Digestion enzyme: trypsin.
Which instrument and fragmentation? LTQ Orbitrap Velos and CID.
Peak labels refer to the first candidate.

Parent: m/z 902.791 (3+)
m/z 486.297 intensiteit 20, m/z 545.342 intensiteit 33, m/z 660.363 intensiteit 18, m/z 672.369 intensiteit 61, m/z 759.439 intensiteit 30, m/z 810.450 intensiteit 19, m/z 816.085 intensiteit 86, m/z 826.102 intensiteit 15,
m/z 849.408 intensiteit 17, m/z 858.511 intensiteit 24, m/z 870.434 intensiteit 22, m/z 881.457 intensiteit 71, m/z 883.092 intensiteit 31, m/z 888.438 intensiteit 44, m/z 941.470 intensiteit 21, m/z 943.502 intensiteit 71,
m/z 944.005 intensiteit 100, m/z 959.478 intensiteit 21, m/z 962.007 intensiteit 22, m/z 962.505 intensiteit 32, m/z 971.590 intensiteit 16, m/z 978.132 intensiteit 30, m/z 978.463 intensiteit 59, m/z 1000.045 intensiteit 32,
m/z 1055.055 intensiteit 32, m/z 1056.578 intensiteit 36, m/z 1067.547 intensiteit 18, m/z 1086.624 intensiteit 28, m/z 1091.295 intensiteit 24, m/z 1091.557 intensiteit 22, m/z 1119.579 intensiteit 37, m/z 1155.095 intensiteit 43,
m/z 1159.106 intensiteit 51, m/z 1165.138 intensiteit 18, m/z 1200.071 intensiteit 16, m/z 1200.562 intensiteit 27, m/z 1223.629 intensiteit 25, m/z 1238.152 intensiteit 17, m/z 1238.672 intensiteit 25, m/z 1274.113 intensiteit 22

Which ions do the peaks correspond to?
545.342 → y(4)
660.363 → y(5)
759.439 → y(6)
858.511 → y(7)
971.590 → y(8)
486.297 → y(8)++
1086.624 → y(9)
672.369 → y(12)++
810.450 → y(14)++
962.007 → y(17)++
1055.055 → y(19)++
1119.579 → y(20)++
1155.095 → y(21)++
1223.629 → y(22)++
816.085 → y(22)+++
1200.562 → b(11)
881.457 → prec-CH4SO+++
962.505 → y(17)++ iso1

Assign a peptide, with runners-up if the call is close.
M(ox)IHAESVTSDLYGSLDLVVDKLER [very high]